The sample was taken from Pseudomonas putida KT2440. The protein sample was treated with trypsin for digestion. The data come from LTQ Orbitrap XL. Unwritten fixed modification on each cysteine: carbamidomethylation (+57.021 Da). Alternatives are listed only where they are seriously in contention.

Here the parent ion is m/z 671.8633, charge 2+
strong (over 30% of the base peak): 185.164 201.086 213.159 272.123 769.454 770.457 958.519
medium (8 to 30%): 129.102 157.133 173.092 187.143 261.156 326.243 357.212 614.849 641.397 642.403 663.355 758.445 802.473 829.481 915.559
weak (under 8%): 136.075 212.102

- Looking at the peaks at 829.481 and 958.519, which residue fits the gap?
  Observed 129.038, residue mass 129.043, matched to glutamate (E).

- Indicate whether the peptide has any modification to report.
  No, nothing to report.

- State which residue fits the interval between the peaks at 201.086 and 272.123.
  The residue matching the gap of 71.037 is alanine (A), residue mass 71.037.

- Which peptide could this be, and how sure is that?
  AEAIEAAEALLNK, probability 99%

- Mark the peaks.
  y_2 261.156, y_7 758.445, y_8 829.481, y_9 958.519, b_2 201.086, b_3 272.123, y_1-18 129.102, y_3-17 357.212, a_2 173.092, p-17^2 663.355

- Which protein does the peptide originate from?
  Arginine/ornithine transport ATP-binding protein AotP (aotP, Q88R51), residues 128 to 140.